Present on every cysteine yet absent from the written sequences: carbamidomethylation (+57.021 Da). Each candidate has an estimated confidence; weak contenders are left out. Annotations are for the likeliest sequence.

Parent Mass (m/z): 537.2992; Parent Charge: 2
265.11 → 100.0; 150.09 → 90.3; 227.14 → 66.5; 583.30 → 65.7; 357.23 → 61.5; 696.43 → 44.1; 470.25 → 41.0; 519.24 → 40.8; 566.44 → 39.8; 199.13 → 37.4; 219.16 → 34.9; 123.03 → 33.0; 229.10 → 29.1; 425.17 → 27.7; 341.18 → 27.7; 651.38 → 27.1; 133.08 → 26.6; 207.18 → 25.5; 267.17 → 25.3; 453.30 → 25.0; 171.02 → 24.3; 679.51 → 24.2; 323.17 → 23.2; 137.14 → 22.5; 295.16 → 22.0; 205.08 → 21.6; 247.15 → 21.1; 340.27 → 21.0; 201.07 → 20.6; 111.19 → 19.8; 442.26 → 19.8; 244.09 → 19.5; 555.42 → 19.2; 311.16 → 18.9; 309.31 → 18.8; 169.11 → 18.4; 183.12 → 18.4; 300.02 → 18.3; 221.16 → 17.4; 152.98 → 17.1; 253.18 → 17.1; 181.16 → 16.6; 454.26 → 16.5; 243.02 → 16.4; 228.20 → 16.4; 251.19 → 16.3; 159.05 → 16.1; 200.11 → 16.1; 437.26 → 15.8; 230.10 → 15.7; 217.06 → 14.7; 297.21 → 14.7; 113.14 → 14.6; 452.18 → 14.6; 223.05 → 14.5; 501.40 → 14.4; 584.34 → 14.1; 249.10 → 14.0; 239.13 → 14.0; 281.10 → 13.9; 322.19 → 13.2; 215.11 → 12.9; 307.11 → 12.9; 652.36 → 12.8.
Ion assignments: 150.09 [y1], 199.13 [a2], 227.14 [b2], 265.11 [y2], 322.19 [b3-H2O], 340.27 [b3], 583.30 [b5], 584.34 [b5 M+1], 696.43 [b6]
Proposed peptide: IILENLIDM - 99%
Formula: C48H84N10O15S
Calculated monoisotopic mass: 1072.5838 Da
Precursor error: +0.0 ppm
Source protein: 5'-methylthioadenosine/S-adenosylhomocysteine nucleosidase (mtnN, P57306)
Position in protein: 224-232
Neutral mass: 1072.584 Da
Stretches of unproven order: E4-N5

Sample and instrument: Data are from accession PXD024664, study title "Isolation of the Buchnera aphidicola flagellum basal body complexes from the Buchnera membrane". Sample from Buchnera aphidicola str. APS (Acyrthosiphon pisum). Sample details: strain: APS (symbiont of Acyrthosiphon pisum); material: Buchnera cells isolated from pea aphids; host: Acyrthosiphon pisum line LSR1, 4th instar. The protease here was trypsin. These spectra were measured on Orbitrap Fusion. Fragment m/z values are accurate only to about 0.5.